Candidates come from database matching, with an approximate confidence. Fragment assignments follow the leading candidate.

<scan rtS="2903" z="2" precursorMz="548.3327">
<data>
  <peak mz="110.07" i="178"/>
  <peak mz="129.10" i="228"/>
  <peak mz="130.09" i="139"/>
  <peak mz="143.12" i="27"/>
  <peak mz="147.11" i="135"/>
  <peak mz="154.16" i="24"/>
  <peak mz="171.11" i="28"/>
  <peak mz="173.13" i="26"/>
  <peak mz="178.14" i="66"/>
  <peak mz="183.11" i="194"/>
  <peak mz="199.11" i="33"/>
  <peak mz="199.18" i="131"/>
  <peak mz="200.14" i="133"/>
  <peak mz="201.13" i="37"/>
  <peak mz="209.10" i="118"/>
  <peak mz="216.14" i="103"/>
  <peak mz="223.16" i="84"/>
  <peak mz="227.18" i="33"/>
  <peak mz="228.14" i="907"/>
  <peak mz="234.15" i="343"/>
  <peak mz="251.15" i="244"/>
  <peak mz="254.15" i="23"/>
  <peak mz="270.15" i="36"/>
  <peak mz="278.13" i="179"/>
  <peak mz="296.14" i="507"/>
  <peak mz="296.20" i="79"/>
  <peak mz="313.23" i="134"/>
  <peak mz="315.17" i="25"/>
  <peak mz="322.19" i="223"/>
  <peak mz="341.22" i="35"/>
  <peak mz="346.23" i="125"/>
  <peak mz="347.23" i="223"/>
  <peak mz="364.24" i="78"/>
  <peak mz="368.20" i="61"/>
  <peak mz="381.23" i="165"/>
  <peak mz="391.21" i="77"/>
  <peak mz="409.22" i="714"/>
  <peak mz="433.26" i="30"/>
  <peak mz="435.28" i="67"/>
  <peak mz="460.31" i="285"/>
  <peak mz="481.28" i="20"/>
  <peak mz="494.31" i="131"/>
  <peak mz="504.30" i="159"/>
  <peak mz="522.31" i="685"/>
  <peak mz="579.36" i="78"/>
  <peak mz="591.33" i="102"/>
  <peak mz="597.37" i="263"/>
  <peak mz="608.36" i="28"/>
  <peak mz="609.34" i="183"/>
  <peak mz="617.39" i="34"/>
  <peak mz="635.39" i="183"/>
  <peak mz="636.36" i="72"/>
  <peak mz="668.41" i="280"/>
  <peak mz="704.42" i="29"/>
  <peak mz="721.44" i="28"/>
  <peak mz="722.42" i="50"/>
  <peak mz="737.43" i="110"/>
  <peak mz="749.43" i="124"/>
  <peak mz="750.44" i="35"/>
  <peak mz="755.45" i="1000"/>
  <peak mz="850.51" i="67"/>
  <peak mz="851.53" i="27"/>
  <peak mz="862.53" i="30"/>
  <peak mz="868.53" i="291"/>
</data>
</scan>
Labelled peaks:
  147.11 y1
  234.15 y2
  347.23 y3
  460.31 y4
  597.37 y5
  668.41 y6
  755.45 y7
  868.53 y8
  228.14 b3
  341.22 b4
  749.43 b8
  862.53 b9
  129.10 y1-18
  130.09 y1-17
  216.14 y2-18
  579.36 y5-18
  737.43 y7-18
  850.51 y8-18
  481.28 b6-18
  200.14 a3
  313.23 a4
  721.44 a8
  143.12 int GL-28
  171.11 int GL
  173.13 int LS-28
  183.11 int LS-18
  199.18 int LL-28
  201.13 int LS
  209.10 int AH
  223.16 int HL-28
  227.18 int LL
  251.15 int HL
  278.13 int SAH-18
  296.14 int SAH
  322.19 int AHL
  364.24 int HLL
  409.22 int LSAH
  435.28 int AHLL
  110.07 imm H
Candidate: GGLLSAHLLSK (99%)
Modified residues: none
Molecular formula: C49H86N14O14
Theoretical neutral mass: 1094.6448 Da
Backbone bonds with an ion: 8 of 10
From protein: ER degradation-enhancing alpha-mannosidase-like protein 2 (EDEM2, Q9BV94)
Species: Homo sapiens
Order taken from the database: G1-L3

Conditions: Sample from Homo sapiens. Fragmented using HCD.